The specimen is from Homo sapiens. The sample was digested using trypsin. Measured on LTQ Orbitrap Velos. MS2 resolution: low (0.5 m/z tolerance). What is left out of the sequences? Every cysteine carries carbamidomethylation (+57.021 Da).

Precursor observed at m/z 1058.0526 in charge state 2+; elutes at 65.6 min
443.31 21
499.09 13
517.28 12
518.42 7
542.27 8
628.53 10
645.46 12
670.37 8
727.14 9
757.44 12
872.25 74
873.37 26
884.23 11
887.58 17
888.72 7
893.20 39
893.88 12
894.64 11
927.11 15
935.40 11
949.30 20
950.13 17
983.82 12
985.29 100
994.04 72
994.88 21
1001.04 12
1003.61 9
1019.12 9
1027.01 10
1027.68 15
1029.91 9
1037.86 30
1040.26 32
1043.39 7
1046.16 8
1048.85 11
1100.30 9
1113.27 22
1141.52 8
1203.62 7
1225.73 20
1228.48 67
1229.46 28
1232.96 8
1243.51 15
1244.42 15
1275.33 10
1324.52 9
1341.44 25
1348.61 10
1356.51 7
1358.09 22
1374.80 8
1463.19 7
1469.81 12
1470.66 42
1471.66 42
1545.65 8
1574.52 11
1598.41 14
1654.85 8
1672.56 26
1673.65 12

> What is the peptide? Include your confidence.
1. GGRGDVGSADIQDLEKWLAK: 0.99

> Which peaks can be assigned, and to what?
517.28 → y4
645.46 → y5
887.58 → y7
1243.51 → y10
1672.56 → y15
1001.04 → y18^2
542.27 → b6
872.25 → b10
985.29 → b11
1113.27 → b12
1228.48 → b13
1341.44 → b14
1470.66 → b15
893.20 → b17^2
499.09 → y4-H2O
1324.52 → b14-NH3
757.44 → b9 or y6-NH3
1048.85 → precursor-H2O^2
873.37 → b10 13C
888.72 → y7 13C
1229.46 → b13 13C
1471.66 → b15 13C
1673.65 → y15 13C

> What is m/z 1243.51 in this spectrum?
The peak at m/z 1243.51 comes from y10, that is, the last 10 residues (IQDLEKWLAK), charge 1+.